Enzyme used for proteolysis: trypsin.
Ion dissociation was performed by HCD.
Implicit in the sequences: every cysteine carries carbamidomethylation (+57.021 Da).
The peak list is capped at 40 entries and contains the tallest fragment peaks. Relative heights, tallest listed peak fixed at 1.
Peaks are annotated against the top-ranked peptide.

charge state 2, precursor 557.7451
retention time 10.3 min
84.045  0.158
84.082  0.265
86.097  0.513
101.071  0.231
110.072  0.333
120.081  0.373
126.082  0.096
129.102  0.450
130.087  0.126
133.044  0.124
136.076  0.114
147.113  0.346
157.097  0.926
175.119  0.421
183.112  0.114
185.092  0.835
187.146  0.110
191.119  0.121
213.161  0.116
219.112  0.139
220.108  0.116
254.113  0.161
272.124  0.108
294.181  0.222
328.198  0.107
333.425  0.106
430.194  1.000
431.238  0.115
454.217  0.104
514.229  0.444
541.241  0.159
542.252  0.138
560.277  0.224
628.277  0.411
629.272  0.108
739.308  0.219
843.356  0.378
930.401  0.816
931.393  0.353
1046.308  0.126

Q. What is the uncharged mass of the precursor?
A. 1113.476 Da, the result of (m/z minus 1.00728) times 2.

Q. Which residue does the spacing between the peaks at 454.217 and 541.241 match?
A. Peak-to-peak difference 87.024; matches serine (S), residue mass 87.032.

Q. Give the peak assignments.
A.
y1 +K 147.113
y2 +F 294.181
y3 +C 454.217
y4 +S 541.241
y5 +S 628.277
y8 +SSQ 930.401
y9^2 +P 514.229
b2 +SP 185.092
b3 +S 272.124
y1-H2O 129.102
y1-NH3 130.087
y6-NH3 739.308
b3-H2O 254.113
a2 157.097
imm(Q-NH3) 84.045
imm(K-NH3) 84.082
imm(Q) 101.071
imm(F) 120.081
imm(C(cam)) 133.044

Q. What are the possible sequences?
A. {"SPSSQSSCFK": "confident"}

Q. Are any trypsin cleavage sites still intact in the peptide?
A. Count: 0.

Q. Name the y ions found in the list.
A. y1, y2, y3, y4, y5, y8 and y9.

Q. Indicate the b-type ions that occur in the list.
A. b2 and b3.